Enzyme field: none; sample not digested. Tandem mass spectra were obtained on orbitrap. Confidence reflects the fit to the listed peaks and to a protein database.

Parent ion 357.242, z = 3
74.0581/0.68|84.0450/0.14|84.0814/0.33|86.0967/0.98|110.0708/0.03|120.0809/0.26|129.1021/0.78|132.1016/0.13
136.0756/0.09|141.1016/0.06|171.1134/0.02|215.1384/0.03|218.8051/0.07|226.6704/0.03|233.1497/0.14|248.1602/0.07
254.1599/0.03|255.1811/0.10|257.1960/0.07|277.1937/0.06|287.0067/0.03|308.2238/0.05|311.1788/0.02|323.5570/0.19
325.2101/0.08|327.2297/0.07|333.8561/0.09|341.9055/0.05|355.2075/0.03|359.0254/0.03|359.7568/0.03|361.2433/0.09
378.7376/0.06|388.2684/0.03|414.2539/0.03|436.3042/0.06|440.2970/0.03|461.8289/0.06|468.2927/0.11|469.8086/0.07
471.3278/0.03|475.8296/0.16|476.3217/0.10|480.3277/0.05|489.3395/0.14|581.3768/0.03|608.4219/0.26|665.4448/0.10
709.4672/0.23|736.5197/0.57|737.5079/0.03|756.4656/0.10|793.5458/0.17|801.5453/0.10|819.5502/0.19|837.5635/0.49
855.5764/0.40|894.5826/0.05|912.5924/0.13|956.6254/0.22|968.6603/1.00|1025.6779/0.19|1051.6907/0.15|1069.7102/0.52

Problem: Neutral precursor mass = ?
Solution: (m/z − 1.00728) × 3 = 1068.704 Da.

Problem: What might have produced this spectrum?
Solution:
1. TPRLIKKTL, 99%

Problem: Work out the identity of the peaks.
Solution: y1 (132.1016); y2 (233.1497); y3 (361.2433); y4 (489.3395); y7 2+ (436.3042); y8 (968.6603); y8 3+ (323.5570); b3 (355.2075); b4 (468.2927); b5 (581.3768); b6 (709.4672); b7 (837.5635); b8 2+ (469.8086); y2-H2O (215.1384); y4-H2O (471.3278); y8-H2O 2+ (475.8296); y8-NH3 2+ (476.3217); b7-H2O (819.5502); a2 (171.1134); a4 (440.2970); parent (1069.7102); internal PRLI (480.3277); internal PRLIK (608.4219); internal PRLIKK (736.5197); K-NH3 immonium (84.0814); L/I immonium (86.0967)